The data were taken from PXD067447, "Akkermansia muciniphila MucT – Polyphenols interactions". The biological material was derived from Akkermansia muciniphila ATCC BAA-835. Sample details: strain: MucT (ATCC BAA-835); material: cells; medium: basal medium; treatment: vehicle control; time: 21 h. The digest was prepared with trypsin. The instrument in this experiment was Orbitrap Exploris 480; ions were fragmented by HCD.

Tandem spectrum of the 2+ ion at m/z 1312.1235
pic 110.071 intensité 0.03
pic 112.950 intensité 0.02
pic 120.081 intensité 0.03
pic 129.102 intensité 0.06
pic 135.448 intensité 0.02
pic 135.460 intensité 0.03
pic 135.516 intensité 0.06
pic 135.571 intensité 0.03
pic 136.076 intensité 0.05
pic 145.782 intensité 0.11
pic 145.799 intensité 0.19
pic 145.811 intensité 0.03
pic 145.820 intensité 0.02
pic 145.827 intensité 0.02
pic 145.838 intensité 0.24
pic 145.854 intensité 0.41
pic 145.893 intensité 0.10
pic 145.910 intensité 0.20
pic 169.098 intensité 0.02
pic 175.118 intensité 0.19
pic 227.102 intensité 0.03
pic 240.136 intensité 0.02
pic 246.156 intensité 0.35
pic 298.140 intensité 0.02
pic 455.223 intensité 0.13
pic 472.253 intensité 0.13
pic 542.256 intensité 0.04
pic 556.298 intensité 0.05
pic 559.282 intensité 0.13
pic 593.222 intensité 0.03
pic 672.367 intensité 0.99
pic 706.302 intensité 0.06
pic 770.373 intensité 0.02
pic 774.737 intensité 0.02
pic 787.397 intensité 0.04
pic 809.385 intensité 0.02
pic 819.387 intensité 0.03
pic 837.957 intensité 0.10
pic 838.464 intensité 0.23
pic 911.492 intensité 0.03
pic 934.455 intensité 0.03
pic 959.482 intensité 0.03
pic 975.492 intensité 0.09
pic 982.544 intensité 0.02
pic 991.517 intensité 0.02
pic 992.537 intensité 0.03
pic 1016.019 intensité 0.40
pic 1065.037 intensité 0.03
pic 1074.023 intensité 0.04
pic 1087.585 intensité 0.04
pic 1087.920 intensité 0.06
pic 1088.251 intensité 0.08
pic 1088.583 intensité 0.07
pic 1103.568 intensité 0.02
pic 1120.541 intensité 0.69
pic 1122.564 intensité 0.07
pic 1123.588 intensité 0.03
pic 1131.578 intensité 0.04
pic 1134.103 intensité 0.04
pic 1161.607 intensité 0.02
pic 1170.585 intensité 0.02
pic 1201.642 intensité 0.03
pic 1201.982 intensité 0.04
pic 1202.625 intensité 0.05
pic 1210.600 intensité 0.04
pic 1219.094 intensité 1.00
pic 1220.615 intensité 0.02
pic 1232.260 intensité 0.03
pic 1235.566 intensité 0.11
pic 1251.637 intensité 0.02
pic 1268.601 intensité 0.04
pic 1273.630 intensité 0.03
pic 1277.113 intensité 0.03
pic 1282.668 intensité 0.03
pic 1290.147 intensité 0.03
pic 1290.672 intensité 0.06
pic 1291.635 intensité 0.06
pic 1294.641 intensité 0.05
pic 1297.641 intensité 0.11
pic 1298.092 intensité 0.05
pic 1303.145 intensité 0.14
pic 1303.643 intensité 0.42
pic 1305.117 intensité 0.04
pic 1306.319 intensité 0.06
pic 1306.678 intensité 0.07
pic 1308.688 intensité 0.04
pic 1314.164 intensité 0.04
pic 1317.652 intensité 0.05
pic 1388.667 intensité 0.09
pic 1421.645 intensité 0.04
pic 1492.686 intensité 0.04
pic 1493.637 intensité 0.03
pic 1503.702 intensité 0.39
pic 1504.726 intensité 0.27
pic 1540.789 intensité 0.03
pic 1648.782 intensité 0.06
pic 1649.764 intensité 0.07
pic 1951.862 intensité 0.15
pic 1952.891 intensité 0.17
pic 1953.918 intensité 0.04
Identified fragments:
mz,ion
120.081,F immonium
136.076,Y immonium
175.118,y1
227.102,internal PE
246.156,y2
298.140,internal PEA
455.223,y4-NH3
472.253,y4
542.256,y5-NH3
559.282,y5
593.222,b5
672.367,y6
706.302,b6
770.373,y7-NH3
787.397,y7
819.387,b7
934.455,y8
959.482,y17++
975.492,b8
1016.019,y18++
1065.037,y19-NH3++
1120.541,y9
1131.578,b10
1202.625,b11
1210.600,y21-NH3++
1219.094,y21++
1235.566,y10
1388.667,b13
1421.645,y12
1492.686,y13
1503.702,b14
1648.782,y15
1951.862,b17
Best hit: ADYQDLIRGVAGEDWFDISPEAR
Probability: 99%
PTMs: none
Chemical formula: C116H171N31O39
Precursor mass error: -1.0 ppm
Share of listed intensity explained: 54%
Cleavages seen: 16 of 22
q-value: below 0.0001
From protein: Lysine--tRNA ligase (lysS, B2UQ97)
Position in protein: 322-344
Stretches of unproven order: A1-D2, Y3-D5, G9-V10, G12-E13, P20-E21